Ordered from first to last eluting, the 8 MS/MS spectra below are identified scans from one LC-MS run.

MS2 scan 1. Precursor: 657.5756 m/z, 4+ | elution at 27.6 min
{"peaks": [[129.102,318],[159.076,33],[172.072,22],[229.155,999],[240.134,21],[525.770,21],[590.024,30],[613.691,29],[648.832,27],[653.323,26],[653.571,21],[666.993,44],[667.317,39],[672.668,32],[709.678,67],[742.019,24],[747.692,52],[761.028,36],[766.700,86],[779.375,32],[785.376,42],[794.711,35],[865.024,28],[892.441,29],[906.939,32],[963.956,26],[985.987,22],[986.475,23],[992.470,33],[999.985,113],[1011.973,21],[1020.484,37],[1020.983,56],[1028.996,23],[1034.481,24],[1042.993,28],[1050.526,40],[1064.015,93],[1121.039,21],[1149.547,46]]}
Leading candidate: GEKPVRPGGGDTSPRYESQQNGTPL (0.90)
Modifications: none
Chemical formula: C110H175N35O40
Explained intensity: 63%
Assigned peaks: 159.076 a2; 172.072 int NG; 229.155 y2; 525.770 b11^2+; 653.323 prec-NH3^4+; 653.571 prec-NH3^4+ iso1; 666.993 b19^3+; 709.678 b20^3+; 747.692 b21^3+; 766.700 b22^3+; 892.441 b17^2+; 999.985 b19^2+; 1050.526 b11; 1064.015 b20^2+; 1121.039 b21^2+; 1149.547 b22^2+

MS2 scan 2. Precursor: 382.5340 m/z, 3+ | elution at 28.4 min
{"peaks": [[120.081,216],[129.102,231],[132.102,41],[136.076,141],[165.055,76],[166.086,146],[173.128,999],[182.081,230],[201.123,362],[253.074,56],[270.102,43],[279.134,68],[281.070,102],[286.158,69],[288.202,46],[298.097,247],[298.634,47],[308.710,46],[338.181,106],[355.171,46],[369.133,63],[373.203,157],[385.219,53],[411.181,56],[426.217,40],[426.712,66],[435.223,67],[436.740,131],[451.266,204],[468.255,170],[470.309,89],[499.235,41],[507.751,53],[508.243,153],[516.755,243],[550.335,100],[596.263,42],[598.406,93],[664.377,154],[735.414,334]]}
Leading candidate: IC(cam)HANVIRY (0.99)
Modifications: carbamidomethylation on C2
Chemical formula: C50H80N16O13S
Explained intensity: 36%
Assigned peaks: 136.076 imm Y; 182.081 y1; 298.634 b5^2+; 338.181 y2; 369.133 int C(cam)HA; 411.181 b3; 436.740 y7^2+; 451.266 y3; 508.243 y8-NH3^2+; 516.755 y8^2+; 550.335 y4; 596.263 b5; 664.377 y5; 735.414 y6

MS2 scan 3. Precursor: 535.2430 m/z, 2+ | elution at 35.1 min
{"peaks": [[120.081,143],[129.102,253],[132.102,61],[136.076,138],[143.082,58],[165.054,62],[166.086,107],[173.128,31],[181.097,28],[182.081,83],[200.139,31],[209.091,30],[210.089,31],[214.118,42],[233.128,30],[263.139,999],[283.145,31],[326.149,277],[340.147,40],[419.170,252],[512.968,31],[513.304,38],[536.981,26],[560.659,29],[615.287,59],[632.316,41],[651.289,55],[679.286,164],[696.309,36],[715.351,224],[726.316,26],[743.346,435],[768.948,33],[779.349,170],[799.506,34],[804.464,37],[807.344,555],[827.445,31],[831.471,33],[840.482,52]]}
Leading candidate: RDM(ox)PYQPF (0.95)
Modifications: oxidation on M3
Chemical formula: C48H68N12O14S
Explained intensity: 64%
Assigned peaks: 120.081 imm F; 136.076 imm Y; 166.086 y1; 263.139 y2; 340.147 b5^2+; 419.170 b3; 615.287 b5-CH4SO; 651.289 a5; 679.286 b5; 743.346 b6-CH4SO; 779.349 a6; 807.344 b6

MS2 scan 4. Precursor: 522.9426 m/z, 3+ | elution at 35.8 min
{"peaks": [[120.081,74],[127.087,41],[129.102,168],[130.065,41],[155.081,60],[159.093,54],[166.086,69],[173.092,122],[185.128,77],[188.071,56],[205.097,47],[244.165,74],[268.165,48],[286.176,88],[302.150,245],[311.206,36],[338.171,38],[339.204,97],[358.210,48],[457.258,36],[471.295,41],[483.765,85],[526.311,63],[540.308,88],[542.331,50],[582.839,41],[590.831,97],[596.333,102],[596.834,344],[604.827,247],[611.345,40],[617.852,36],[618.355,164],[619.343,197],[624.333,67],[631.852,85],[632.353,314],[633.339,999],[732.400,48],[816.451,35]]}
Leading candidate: AAVGRRSPGNLEGPW (0.90)
Modifications: none
Chemical formula: C68H107N23O20
Explained intensity: 39%
Assigned peaks: 159.093 imm W; 205.097 y1; 302.150 y2; 483.765 b10^2+; 540.308 b11^2+; 604.827 b12^2+; 624.333 b13-H2O^2+; 633.339 b13^2+

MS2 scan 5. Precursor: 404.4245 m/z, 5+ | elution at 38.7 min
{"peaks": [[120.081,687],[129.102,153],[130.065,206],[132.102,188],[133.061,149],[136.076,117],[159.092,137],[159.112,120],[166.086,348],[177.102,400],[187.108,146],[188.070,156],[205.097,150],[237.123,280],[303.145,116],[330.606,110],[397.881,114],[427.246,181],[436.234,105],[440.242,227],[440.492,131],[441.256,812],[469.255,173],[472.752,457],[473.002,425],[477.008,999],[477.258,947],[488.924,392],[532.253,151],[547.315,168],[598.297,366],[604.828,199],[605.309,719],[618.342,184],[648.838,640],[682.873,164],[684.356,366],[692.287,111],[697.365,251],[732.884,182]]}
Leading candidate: IGRLNPAAREKDVERFF (0.90)
Modifications: none
Chemical formula: C90H144N28O25
Explained intensity: 37%
Assigned peaks: 120.081 imm F; 166.086 y1; 441.256 int GRLN; 469.255 y3; 488.924 y12^3+; 598.297 y4; 618.342 b16^3+; 648.838 y10^2+; 684.356 y11^2+; 697.365 y5; 732.884 y12^2+

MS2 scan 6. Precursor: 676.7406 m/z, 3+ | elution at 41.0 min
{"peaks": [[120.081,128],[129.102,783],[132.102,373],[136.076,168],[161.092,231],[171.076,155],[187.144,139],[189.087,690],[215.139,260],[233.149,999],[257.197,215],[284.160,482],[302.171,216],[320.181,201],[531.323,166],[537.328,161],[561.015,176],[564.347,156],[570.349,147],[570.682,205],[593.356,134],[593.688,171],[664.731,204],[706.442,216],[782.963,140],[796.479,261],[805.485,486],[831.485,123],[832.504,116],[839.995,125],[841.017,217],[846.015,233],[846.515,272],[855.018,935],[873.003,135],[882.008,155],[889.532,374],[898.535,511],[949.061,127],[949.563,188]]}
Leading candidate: KKTLLDRVKLESPTVSTL (0.90)
Modifications: none
Chemical formula: C90H162N24O28
Explained intensity: 67%
Assigned peaks: 129.102 b2^2+; 132.102 y1; 161.092 int ST-CO; 171.076 int ST-H2O; 189.087 int ST; 215.139 y2-H2O; 233.149 y2; 257.197 b2; 302.171 y3-H2O; 320.181 y3; 796.479 b14-H2O^2+; 805.485 b14^2+; 846.015 b15-H2O^2+; 846.515 b15-H2O^2+ iso1; 855.018 b15^2+; 889.532 b16-H2O^2+; 898.535 b16^2+; 949.061 b17^2+; 949.563 b17^2+ iso1

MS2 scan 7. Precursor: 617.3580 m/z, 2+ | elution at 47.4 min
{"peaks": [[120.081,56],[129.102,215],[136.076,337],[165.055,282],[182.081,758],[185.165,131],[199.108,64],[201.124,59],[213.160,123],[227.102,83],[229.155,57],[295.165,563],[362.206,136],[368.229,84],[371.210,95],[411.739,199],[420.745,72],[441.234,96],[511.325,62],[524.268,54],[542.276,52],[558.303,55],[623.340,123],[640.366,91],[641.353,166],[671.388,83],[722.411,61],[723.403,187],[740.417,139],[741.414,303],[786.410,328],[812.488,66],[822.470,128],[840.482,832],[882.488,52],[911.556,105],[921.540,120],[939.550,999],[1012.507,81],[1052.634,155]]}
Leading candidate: KAPTIETVVLY (0.99)
Modifications: none
Chemical formula: C58H96N12O17
Explained intensity: 76%
Assigned peaks: 136.076 imm Y; 182.081 y1; 185.165 int VL-CO; 199.108 int PT; 201.124 int TV; 213.160 int VL; 295.165 y2; 362.206 b7-H2O^2+; 371.210 b7^2+; 411.739 b8-H2O^2+; 420.745 b8^2+; 441.234 int PTIE; 511.325 b5; 623.340 b6-NH3; 640.366 b6; 641.353 int PTIETV; 741.414 b7; 812.488 a8; 822.470 b8-H2O; 840.482 b8; 911.556 a9; 921.540 b9-H2O; 939.550 b9; 1052.634 b10

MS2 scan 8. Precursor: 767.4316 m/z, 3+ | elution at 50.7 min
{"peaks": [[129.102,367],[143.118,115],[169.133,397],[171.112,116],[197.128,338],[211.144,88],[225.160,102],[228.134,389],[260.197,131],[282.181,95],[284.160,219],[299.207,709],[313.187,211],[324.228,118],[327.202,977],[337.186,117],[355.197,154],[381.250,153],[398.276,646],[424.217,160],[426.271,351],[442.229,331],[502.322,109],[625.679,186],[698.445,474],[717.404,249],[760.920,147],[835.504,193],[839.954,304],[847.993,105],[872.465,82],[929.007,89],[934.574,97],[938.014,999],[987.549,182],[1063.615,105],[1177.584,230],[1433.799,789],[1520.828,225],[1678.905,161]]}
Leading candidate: GLGVVPVSASPSSVEVHPVLEKL (0.99)
Modifications: none
Chemical formula: C104H174N26O32
Explained intensity: 82%
Assigned peaks: 143.118 a2; 169.133 int VP-CO; 171.112 b2; 197.128 int VP; 228.134 b3; 260.197 y2; 284.160 int PVS; 299.207 a4; 327.202 b4; 355.197 int PVSA; 398.276 a5; 426.271 b5; 442.229 int PVSAS; 502.322 y4; 698.445 y6; 717.404 y13^2+; 760.920 y14^2+; 835.504 y7; 839.954 y16^2+; 929.007 y18-H2O^2+; 934.574 y8; 938.014 y18^2+; 987.549 y19^2+; 1063.615 y9; 1433.799 y13; 1520.828 y14; 1678.905 y16

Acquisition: Species sampled: Homo sapiens. The sample: strain: HEK 293T; extract: chymotrypsin digest. Proteins were subjected to digestion with chymotrypsin. Mass spectrometer: Q Exactive. Fragmentation method: HCD.